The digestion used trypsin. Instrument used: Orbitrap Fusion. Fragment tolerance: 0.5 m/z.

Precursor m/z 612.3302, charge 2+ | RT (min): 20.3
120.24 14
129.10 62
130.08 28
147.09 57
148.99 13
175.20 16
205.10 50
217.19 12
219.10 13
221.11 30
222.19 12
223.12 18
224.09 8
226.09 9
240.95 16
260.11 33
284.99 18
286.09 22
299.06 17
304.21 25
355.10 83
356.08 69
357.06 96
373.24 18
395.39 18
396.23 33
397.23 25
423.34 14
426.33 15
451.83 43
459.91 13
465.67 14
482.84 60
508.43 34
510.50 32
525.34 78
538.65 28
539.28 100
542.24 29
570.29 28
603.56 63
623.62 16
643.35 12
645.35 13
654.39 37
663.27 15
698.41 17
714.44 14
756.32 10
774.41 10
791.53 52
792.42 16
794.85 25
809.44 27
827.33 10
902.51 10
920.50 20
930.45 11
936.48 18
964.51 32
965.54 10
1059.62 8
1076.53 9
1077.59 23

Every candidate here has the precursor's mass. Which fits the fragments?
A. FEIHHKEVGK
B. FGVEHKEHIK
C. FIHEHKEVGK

Which one? B, FGVEHKEHIK. b and y ions that find a matching peak: 8 for A, 20 for B and 8 for C.

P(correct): 99%
Annotation:
y1	147.09
y2	260.11
y3	397.23
y5	654.39
y6	791.53
y6++	396.23
y7	920.50
y8++	510.50
y9	1076.53
b2	205.10
b3	304.21
b5	570.29
b6	698.41
b7	827.33
b8	964.51
b8++	482.84
b9	1077.59
y1-H2O	129.10
y6-NH3	774.41
y7-H2O	902.51
b7-H2O	809.44
a5	542.24
a8	936.48
y9++ or b9++	539.28
b9-H2O or y9-NH3	1059.62
precursor-H2O++	603.56
y6 isotope	792.42
b8 isotope	965.54